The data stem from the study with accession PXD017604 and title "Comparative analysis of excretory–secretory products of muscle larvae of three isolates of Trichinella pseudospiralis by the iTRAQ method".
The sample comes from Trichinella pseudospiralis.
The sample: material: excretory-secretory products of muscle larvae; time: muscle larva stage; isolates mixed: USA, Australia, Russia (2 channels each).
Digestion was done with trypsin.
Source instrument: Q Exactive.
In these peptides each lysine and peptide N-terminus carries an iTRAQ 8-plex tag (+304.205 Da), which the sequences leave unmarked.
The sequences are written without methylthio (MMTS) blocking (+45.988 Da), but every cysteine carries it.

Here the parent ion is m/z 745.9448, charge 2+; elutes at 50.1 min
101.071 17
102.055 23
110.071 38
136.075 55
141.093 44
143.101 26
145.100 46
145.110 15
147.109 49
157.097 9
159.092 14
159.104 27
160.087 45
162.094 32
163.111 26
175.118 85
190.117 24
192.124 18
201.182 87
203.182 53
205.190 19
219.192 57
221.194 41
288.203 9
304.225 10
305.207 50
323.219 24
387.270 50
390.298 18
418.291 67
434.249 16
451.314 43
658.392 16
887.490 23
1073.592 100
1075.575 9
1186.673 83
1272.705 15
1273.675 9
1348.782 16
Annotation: 1073.59 -> y10, 175.12 -> y1, 418.29 -> b1, 387.27 -> y3, 887.49 -> y8, 390.30 -> a1, 101.07 -> imm. Q, 658.39 -> y6, 288.20 -> y2
Suggested sequence: ISVTQVGDVLR [99%]
Mods: only the fixed ones; Formula: C58[13C]7H115N18[15N]O20; Monoisotopic mass: 1489.8771 Da; Share of listed intensity explained: 27%; Bond coverage: 6 of 10; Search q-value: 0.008; Precursor neutral mass: 1489.875 Da